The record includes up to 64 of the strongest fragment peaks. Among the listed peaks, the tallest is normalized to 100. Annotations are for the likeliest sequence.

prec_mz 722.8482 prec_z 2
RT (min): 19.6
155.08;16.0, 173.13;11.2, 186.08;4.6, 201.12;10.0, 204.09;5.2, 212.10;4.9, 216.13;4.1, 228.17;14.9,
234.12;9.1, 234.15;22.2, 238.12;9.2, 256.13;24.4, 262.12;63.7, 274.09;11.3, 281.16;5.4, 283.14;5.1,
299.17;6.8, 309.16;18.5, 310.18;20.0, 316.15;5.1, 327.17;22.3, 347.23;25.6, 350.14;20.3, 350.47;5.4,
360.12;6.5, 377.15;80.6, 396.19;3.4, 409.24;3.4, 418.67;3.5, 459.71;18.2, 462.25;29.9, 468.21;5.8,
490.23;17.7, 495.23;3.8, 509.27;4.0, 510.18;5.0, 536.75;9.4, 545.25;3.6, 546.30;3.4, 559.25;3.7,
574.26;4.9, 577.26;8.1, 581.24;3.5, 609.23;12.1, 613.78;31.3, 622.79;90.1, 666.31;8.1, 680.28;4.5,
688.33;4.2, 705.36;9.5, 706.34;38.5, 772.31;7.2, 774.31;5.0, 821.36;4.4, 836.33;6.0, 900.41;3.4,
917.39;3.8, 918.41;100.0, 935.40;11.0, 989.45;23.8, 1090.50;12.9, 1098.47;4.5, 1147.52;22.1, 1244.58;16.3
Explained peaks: 310.18 -> y(2) +YK | 409.24 -> y(3) +V | 546.30 -> y(4) +H | 706.34 -> y(5) +C[Carbamidomethyl] | 821.36 -> y(6) +D | 918.41 -> y(7) +P | 459.71 -> y(7)^2 | 989.45 -> y(8) +A | 495.23 -> y(8)^2 | 1090.50 -> y(9) +T | 1147.52 -> y(10) +G | 574.26 -> y(10)^2 | 1244.58 -> y(11) +P | 622.79 -> y(11)^2 | 666.31 -> y(12)^2 +S | 201.12 -> b(2) +LS | 900.41 -> y(7)-H2O | 536.75 -> y(9)-H2O^2 | 613.78 -> y(11)-H2O^2 | 509.27 -> b(6)-H2O | 173.13 -> a(2) | 155.08 -> internal PG | 238.12 -> internal PGT-H2O | 256.13 -> internal PGT | 327.17 -> internal PGTA | 510.18 -> internal PDC[Carbamidomethyl]H | 772.31 -> internal PDC[Carbamidomethyl]HVY
Best candidate: LSPGTAPDC[Carbamidomethyl]HVYK (confident, 99%)
Modified residues: carbamidomethylation on C9 | Molecular formula: C63H97N17O20S | Calculated monoisotopic mass: 1443.6816 Da | Error: +0.1 ppm | Share of listed intensity explained: 53% | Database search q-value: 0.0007 | Source protein: Kazal-like domain-containing protein (LOC102149479, A0A9L0S0X5) | Position in protein: 27-39 | Species: Equus caballus | Measured neutral mass: 1443.682 Da

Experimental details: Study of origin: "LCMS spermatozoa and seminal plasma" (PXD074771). The sample was obtained from Equus caballus. Digested with trypsin. Fragmentation by HCD; spectra measured on Q Exactive HF.